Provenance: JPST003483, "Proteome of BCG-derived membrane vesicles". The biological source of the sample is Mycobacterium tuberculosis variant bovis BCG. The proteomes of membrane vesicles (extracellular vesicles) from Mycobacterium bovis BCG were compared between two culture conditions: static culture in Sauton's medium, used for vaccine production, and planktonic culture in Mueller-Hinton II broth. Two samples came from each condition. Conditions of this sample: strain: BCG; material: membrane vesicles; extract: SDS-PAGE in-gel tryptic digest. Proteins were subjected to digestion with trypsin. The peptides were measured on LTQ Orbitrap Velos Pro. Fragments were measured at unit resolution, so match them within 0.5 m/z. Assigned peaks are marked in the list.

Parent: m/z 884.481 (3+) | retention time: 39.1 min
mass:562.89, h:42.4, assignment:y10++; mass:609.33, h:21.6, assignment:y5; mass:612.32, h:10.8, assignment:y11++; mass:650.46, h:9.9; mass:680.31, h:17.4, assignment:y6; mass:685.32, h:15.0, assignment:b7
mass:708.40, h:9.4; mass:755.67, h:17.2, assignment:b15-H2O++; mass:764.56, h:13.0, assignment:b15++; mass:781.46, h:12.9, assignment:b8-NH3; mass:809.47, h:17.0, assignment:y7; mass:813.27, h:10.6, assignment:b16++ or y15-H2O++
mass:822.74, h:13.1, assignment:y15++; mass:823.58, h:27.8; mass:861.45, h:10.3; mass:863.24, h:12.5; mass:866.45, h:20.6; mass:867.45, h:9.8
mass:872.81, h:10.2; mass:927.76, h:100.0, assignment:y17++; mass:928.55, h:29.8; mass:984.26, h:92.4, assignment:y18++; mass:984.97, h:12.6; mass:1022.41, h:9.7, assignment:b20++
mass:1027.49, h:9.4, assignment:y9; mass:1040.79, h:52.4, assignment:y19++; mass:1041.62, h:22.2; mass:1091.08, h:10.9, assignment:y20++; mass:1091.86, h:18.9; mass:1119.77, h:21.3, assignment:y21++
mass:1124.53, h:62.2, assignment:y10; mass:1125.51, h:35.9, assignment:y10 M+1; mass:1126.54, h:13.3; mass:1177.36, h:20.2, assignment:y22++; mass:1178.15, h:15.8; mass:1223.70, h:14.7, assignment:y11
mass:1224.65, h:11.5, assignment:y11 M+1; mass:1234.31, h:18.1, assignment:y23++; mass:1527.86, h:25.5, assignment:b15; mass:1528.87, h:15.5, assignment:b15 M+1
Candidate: ALNDGTILPIVHAIVPFAEAPEAHR
ID confidence: 99%
Modifications: none | Theoretical neutral mass: 2650.4231 Da | Observed mass: 2650.421 Da | Order not fixed by the main ion series: A1-L2, P9-I10, V11-I14, F17-A18, P21-R25